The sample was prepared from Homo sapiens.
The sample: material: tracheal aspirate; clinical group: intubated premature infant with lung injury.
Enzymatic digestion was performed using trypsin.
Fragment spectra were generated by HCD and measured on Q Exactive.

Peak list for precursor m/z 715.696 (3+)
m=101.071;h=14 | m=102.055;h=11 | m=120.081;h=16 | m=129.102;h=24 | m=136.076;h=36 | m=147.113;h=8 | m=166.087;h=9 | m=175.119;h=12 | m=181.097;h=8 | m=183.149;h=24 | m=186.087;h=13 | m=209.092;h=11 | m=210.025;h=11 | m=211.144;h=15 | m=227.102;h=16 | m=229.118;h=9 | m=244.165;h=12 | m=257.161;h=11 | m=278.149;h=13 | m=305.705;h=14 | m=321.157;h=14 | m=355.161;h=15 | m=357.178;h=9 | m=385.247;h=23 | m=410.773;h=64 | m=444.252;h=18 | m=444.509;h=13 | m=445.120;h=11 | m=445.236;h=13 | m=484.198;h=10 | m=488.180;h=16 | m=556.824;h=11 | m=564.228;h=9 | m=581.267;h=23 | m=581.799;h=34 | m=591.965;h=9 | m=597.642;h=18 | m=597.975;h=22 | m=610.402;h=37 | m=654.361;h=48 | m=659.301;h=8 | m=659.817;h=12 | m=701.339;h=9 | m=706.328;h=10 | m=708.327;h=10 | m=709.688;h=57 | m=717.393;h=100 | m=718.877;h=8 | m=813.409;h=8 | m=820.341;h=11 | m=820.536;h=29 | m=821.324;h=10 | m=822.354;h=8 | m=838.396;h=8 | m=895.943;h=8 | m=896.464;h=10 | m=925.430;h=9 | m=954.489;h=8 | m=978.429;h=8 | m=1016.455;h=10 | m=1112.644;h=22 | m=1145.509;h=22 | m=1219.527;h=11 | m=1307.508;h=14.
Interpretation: QPEPEQEPGMSDPLPKPLR
Est. probability: 90%
Could also be: none
Modified residues: none
Theoretical neutral mass: 2144.0572 Da
Bond coverage: 6 of 18
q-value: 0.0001
Protein: Pulmonary surfactant-associated protein B (SFTPB, P07988)
Location: 147-165
Precursor neutral mass: 2144.066 Da
Residues the ladder does not order: Q1-E3, P4-Q6, P8-D12, P13-L14, P15-L18
Fragment ions:
  175.119 y(1)+
  610.402 y(5)+
  305.705 y(5)++
  820.536 y(7)+
  410.773 y(7)++
  654.361 y(12)++
  718.877 y(13)++
  597.642 y(16)+++
  355.161 b(3)+
  209.092 b(2)-NH3+
  564.228 b(5)-NH3+
  820.341 b(7)-H2O+
  821.324 b(7)-NH3+
  1307.508 b(12)-H2O+
  101.071 a(1)+
  709.688 precursor-H2O+++
  488.180 PGMSD internal
  102.055 Imm-E
  597.975 y(16)+++ iso1